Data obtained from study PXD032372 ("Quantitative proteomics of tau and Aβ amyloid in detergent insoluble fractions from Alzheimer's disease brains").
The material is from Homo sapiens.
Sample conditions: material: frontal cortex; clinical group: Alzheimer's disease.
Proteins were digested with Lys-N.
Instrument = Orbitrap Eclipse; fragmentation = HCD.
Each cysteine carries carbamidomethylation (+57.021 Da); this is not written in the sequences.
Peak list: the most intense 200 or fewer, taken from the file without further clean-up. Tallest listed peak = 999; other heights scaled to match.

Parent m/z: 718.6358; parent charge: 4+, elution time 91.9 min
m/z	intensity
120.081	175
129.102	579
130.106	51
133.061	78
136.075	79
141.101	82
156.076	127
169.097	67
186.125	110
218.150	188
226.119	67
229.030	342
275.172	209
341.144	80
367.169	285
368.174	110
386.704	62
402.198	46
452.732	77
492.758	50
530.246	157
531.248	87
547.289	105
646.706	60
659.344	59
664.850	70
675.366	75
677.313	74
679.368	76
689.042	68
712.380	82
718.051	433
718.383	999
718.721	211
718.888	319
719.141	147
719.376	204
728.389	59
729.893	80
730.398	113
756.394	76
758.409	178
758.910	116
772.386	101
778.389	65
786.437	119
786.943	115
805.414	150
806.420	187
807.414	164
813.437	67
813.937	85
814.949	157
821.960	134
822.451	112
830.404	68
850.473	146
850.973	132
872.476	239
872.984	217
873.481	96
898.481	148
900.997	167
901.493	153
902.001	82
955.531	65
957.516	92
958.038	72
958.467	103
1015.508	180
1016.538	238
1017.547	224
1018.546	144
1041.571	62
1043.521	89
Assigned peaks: none made
Match: none found
Precursor neutral mass: 2870.514 Da